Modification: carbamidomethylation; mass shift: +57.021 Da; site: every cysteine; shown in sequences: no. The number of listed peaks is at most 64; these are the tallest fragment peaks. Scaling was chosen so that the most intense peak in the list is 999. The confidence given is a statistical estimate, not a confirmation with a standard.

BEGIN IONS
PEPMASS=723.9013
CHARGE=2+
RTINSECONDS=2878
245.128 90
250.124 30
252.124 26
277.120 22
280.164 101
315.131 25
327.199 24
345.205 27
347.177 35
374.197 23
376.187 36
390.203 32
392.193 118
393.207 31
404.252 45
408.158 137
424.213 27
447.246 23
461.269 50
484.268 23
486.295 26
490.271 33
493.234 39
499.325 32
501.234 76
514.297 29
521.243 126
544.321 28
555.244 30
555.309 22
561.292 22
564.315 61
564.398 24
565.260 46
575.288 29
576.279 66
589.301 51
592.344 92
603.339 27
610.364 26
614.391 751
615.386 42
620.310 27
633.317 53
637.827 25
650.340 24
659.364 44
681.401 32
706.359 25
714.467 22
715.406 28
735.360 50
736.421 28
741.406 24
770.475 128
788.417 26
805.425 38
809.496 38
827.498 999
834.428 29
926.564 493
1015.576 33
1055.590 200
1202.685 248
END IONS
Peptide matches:
1. IMFEVGGVPLSVAK - 99%
Modified residues: none
Calculated monoisotopic mass: 1445.7952 Da
Explained intensity: 67%
Backbone bonds with an ion: 7 of 13
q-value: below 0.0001
From protein: Large ribosomal subunit protein uL16 (rplP, A5FMZ3)
Location: 104-117
Taxon: Flavobacterium johnsoniae
Observed mass: 1445.788 Da
Order not fixed by the main ion series: I1-M2, G7-V8, P9-L10, S11-K14
Matched peaks:
m/z 827.498: y(9)
m/z 614.391: y(6)
m/z 926.564: y(10)
m/z 1202.685: y(12)
m/z 1055.590: y(11)
m/z 408.158: int(MFE)
m/z 770.475: y(8)
m/z 521.243: b(4)
m/z 392.193: b(3)
m/z 245.128: b(2)
m/z 404.252: y(4)
m/z 809.496: y(9)-H2O
m/z 376.187: int(FEV)
m/z 499.325: y(5)-H2O
m/z 620.310: b(5)
m/z 374.197: b(3)-H2O
m/z 277.120: int(FE)

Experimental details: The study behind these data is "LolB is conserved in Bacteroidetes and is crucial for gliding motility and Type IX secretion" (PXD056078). The sample under study is from Flavobacterium johnsoniae. Protein digestion was performed with trypsin. Acquired on timsTOF Pro.